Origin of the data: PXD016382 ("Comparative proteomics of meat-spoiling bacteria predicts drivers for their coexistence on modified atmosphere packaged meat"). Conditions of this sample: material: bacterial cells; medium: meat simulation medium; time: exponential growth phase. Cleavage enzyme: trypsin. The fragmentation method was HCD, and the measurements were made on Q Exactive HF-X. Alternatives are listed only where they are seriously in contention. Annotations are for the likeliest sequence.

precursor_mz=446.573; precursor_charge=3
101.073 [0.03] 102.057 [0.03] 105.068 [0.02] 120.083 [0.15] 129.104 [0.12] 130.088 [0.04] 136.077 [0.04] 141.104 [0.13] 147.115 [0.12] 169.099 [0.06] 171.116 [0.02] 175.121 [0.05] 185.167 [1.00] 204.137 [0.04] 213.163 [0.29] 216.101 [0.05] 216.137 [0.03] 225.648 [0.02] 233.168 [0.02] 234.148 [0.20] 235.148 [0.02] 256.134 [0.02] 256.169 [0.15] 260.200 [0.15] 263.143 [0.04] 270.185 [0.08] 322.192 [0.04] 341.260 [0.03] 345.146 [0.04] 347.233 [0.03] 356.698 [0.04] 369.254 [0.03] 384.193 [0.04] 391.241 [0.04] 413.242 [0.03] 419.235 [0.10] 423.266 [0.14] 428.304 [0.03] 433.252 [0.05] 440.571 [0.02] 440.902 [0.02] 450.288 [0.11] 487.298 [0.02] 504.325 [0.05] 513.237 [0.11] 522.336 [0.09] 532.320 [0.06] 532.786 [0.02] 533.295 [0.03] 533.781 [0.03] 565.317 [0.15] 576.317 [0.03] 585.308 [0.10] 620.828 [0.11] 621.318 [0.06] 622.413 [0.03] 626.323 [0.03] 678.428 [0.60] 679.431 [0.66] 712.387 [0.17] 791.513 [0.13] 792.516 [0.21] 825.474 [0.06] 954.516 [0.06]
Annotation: 175.121 (y1), 322.192 (y2), 450.288 (y3), 225.648 (y3++), 565.317 (y4), 712.387 (y5), 356.698 (y5++), 825.474 (y6), 413.242 (y6++), 954.516 (y7), 585.308 (y9++), 620.828 (y10++), 169.099 (b2), 256.134 (b3), 384.193 (b4), 513.237 (b5), 626.323 (b6), 532.786 (y8-H2O++), 141.104 (a2), 440.571 (parent-H2O+++), 345.146 (SQE internal), 101.073 (immonium Q), 102.057 (immonium E), 120.083 (immonium F), 440.902 (parent-H2O+++ isotope)
Best match: PASQELFDKFR [0.99]
Theoretical neutral mass: 1336.6776 Da | Matched intensity: 25% | Bonds covered: 10 of 10 | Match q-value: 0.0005